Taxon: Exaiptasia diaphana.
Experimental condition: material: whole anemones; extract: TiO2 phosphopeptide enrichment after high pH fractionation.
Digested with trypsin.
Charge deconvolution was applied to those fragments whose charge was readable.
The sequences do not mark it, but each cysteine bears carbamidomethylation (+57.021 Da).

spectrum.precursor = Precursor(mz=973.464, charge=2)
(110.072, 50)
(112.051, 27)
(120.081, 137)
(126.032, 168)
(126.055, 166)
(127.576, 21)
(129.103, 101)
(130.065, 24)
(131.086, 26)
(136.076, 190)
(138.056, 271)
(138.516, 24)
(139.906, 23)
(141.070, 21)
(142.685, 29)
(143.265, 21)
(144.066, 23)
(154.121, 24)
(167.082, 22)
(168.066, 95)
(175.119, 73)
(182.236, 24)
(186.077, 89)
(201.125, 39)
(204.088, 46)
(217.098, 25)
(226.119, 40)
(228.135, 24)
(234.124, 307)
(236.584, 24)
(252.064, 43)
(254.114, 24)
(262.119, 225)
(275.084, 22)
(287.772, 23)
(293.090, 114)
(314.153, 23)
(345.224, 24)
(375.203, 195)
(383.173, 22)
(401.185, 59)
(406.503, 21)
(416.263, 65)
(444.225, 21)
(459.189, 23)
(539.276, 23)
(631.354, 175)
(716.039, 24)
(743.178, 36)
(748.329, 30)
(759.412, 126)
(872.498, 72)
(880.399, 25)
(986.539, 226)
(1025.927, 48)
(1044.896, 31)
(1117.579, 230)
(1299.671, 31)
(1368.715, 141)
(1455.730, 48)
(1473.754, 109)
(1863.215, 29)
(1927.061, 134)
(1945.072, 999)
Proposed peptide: NFLSSS[+79.9663]LMNLQSQAAVR 50% / NFLSS[+79.9663]SLMNLQSQAAVR 25% / NFLS[+79.9663]SSLMNLQSQAAVR 20%
Measured neutral mass: 1944.913 Da
Peak assignments (best match):
- Imm-F, 120.081
- y1, 175.119
- a2, 234.124
- b2, 262.119
- y3, 345.224
- b3, 375.203
- y4, 416.263
- b4-H2O, 444.225
- y6, 631.354
- y7, 759.412
- y8, 872.498
- y9, 986.539
- y10, 1117.579
- y14-H3PO4, 1473.754